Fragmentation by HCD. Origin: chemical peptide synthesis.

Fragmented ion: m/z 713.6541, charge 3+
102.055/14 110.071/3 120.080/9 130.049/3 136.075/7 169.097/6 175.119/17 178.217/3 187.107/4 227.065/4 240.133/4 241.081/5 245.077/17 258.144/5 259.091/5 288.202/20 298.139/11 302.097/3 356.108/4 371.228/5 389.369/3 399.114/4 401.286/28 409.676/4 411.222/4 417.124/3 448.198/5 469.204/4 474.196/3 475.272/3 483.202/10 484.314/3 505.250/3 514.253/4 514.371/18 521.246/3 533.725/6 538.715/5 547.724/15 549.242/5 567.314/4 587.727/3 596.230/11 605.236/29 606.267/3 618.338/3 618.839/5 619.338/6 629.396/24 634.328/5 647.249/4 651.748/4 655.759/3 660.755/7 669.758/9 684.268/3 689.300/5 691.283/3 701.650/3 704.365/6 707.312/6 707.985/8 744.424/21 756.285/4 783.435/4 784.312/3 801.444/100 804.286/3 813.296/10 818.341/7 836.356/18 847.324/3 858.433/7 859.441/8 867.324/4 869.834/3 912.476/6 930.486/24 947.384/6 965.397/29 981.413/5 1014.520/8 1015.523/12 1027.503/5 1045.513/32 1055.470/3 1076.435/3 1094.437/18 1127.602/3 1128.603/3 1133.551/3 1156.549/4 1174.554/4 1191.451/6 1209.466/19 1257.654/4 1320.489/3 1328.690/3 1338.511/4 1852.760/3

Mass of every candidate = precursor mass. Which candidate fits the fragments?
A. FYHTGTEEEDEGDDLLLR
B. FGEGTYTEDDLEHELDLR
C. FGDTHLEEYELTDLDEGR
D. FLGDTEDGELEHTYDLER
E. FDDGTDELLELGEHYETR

Answer: A (FYHTGTEEEDEGDDLLLR).

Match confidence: confident, 99%
Annotation: [(102.055, "imm(E)"), (110.071, "imm(H)"), (120.080, "imm(F)"), (136.075, "imm(Y)"), (175.119, "y1"), (227.065, "internal-ED-H2O"), (241.081, "internal-EE-H2O"), (245.077, "internal-ED"), (259.091, "internal-EE"), (288.202, "y2"), (302.097, "internal-DEG"), (401.286, "y3"), (409.676, "b7-H2O²⁺"), (417.124, "internal-DEGD"), (448.198, "b3"), (474.196, "b8-H2O²⁺"), (483.202, "b8²⁺"), (514.253, "y9-H2O²⁺"), (514.371, "y4"), (521.246, "a4"), (538.715, "b9-H2O²⁺"), (547.724, "b9²⁺"), (549.242, "b4"), (596.230, "b10-H2O²⁺"), (605.236, "b10²⁺"), (606.267, "b5"), (629.396, "y5"), (660.755, "b11-H2O²⁺"), (669.758, "b11²⁺"), (689.300, "b6-H2O"), (707.312, "b6"), (707.985, "p-NH3³⁺"), (744.424, "y6"), (783.435, "y7-H2O"), (801.444, "y7"), (804.286, "b14-H2O²⁺"), (813.296, "b14²⁺"), (818.341, "b7-H2O"), (836.356, "b7"), (869.834, "b15²⁺"), (912.476, "y8-H2O"), (930.486, "y8"), (947.384, "b8-H2O"), (965.397, "b8"), (1027.503, "y9-H2O"), (1045.513, "y9"), (1076.435, "b9-H2O"), (1094.437, "b9"), (1156.549, "y10-H2O"), (1174.554, "y10"), (1191.451, "b10-H2O"), (1209.466, "b10"), (1320.489, "b11-H2O"), (1338.511, "b11")]